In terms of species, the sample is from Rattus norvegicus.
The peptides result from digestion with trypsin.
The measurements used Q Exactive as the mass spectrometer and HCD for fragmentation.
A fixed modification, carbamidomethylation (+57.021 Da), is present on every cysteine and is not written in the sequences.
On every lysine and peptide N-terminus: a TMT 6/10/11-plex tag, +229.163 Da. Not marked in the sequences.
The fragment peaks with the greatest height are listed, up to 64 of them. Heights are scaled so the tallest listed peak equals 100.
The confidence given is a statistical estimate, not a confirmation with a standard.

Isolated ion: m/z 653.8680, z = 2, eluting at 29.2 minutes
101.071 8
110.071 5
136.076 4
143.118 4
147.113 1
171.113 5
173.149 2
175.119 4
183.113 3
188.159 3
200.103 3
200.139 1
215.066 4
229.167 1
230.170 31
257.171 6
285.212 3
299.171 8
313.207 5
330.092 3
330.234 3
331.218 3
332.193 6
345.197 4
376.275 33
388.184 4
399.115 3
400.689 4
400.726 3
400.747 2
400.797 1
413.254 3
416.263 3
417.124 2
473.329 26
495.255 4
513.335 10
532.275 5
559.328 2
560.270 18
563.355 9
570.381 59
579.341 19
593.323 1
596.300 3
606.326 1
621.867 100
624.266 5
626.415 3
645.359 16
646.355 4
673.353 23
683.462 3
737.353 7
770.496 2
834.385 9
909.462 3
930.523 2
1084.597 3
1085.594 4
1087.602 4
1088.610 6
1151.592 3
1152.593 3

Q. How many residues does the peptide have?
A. Peptide length = 7 residues.

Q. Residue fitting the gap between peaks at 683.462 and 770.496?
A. A difference of 87.034 is observed; it matches serine (S), residue mass 87.032.

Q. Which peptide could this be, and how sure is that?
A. M[+15.9949]CSIPPK, probability 99%

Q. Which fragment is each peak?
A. 230.17 tag ion, 376.28 y1, 473.33 y2, 560.27 b3-64, 570.38 y3, 621.87 parent-64^2, 624.27 b3, 645.36 parent-17^2, 673.35 b4-64, 683.46 y4, 737.35 b4, 770.50 y5, 930.52 y6

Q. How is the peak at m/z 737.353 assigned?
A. The peak at m/z 737.353 is assigned to b4, which represents the first 4 residues (MCSI), charge 1+.

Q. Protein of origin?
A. Calcium-regulated heat stable protein 1 (Carhsp1, Q9WU49), residues 111 to 117.

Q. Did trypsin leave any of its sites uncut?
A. Missed cleavages: none.